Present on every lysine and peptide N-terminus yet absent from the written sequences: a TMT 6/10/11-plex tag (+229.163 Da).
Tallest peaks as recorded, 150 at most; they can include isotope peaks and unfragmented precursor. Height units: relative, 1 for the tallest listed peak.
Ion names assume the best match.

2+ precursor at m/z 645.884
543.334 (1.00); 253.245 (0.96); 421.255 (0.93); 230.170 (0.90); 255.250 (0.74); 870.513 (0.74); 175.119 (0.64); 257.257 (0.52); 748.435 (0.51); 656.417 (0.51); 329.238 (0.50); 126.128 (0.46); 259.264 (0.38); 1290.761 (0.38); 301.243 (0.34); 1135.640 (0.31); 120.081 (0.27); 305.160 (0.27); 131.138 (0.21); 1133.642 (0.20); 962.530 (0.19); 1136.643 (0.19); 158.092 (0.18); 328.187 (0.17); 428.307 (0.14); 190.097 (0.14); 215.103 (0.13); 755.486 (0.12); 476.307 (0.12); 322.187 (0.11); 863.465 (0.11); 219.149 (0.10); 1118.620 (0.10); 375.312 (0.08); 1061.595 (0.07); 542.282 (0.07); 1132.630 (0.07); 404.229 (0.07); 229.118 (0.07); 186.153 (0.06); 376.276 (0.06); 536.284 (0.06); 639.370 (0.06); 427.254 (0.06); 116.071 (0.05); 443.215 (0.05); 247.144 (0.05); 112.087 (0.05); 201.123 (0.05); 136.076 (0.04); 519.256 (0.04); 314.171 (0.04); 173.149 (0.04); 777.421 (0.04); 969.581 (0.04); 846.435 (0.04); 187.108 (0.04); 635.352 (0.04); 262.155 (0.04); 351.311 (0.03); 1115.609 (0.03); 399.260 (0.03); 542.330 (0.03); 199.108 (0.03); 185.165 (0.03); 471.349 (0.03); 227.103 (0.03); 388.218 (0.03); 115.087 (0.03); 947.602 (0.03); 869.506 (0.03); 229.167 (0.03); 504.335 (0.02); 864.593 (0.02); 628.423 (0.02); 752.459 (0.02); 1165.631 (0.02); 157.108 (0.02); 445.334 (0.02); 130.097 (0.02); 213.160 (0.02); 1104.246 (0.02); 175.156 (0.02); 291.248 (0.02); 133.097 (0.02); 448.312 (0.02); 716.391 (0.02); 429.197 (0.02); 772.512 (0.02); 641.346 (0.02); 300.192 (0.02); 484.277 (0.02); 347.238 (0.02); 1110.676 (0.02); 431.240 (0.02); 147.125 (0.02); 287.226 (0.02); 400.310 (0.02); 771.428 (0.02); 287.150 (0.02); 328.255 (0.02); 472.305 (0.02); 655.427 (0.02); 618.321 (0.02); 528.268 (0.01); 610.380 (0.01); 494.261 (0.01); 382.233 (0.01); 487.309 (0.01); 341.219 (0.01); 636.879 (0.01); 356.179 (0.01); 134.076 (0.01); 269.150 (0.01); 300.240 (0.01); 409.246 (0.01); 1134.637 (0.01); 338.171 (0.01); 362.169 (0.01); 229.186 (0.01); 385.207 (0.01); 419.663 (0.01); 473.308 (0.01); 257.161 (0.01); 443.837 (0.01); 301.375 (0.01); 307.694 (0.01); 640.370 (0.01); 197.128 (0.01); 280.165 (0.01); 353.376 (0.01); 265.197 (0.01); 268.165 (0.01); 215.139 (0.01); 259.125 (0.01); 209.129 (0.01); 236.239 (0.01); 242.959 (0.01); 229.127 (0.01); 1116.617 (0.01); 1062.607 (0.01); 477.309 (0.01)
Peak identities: 175.119 [y1]; 322.187 [y2]; 421.255 [y3]; 536.284 [y4]; 635.352 [y5]; 748.435 [y6]; 863.465 [y7]; 962.530 [y8]; 329.238 [b1]; 428.307 [b2]; 543.334 [b3]; 656.417 [b4]; 755.486 [b5]; 870.513 [b6]; 969.581 [b7]; 157.108 [y1-H2O]; 158.092 [y1-NH3]; 305.160 [y2-NH3]; 404.229 [y3-NH3]; 519.256 [y4-NH3]; 618.321 [y5-NH3]; 846.435 [y7-NH3]; 301.243 [a1]; 400.310 [a2]; 628.423 [a4]; 636.879 [p-H2O^2]; 1290.761 [p]; 185.165 [int(IV-CO)]; 187.108 [int(VD-CO)]; 201.123 [int(DI-CO)]; 213.160 [int(IV)]; 215.103 [int(VD)]; 219.149 [int(VF-CO)]; 229.118 [int(DI)]; 247.144 [int(VF)]; 314.171 [int(VDV)]; 328.187 [int(VDI)]; 362.169 [int(DVF)]; 427.254 [int(VDIV)]; 443.215 [int(DIVD)]; 112.087 [imm R-NH3]; 120.081 [imm F]; 230.170 [tag ion]; 126.128 [reporter ion]; 131.138 [reporter ion]
Likeliest peptide: VVDIVDVFR
Confidence: secure, 99%
Mods: only the fixed ones; Chemical formula: C57[13C]4H100N13[15N]O16; Calculated mass: 1289.7546 Da; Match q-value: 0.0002; Observed mass: 1289.753 Da; Order taken from the database: none

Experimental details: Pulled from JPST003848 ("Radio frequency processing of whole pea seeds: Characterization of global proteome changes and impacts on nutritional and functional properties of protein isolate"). Species: Lathyrus oleraceus subsp. oleraceus. The sample: material: seed protein isolate. Enzymatic digestion was performed using trypsin. The instrument was Q Exactive.